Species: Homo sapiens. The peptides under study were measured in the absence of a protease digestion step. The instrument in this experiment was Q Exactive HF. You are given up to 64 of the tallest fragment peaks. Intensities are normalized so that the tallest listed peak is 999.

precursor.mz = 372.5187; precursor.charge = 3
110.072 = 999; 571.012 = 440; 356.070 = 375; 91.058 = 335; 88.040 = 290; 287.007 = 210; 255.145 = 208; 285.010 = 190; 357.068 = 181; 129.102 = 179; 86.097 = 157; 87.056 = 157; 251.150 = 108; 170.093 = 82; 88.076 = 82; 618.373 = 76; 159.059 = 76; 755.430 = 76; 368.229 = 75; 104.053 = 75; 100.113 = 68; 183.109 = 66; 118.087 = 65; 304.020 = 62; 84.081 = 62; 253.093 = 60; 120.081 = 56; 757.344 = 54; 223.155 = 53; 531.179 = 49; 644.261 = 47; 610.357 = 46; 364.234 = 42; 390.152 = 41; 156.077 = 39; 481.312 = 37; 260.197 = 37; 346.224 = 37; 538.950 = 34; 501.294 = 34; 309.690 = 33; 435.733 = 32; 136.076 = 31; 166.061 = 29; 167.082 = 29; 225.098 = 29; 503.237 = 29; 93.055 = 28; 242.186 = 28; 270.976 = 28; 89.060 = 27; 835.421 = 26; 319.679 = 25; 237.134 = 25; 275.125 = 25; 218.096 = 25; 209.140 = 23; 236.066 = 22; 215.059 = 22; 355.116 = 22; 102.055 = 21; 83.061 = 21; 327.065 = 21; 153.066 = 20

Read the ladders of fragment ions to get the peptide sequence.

The precursor ion at m/z 372.5187 carries charge 3+, so its neutral mass is 1114.534 Da.

From the C-terminus, the y series, with water plus one proton (19.018) as its origin:
y1 118.087: +99.069 = V
y2 255.145: +137.058 = H
y3 368.229: +113.084 = L/I
y4 481.312: +113.083 = L/I
y5 618.373: +137.061 = H
y6 755.430: +137.057 = H
Delta mass, final y ion to intact peptide (MH+): 360.11 = a stretch that the mass alone does not identify

These steps get as far as {360.11}HHLLHV, leaving the gaps open. Any L could be I.

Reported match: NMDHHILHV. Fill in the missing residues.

NMD weighs 360.110, for the gap of 360.11.
Calculated mass 1114.534 Da; observed 1114.534 Da.

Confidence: 99%
Peak identities: 86.10: L/I immonium; 87.06: a1; 88.04: D immonium; 104.05: M immonium; 110.07: H immonium; 118.09: y1; 218.10: a2; 237.13: y2-H2O; 255.15: y2; 309.69: y5^2; 364.23: internal HIL; 368.23: y3; 390.15: internal DHH; 435.73: y7^2; 481.31: y4; 501.29: internal HHIL; 503.24: internal DHHI; 618.37: y5; 755.43: y6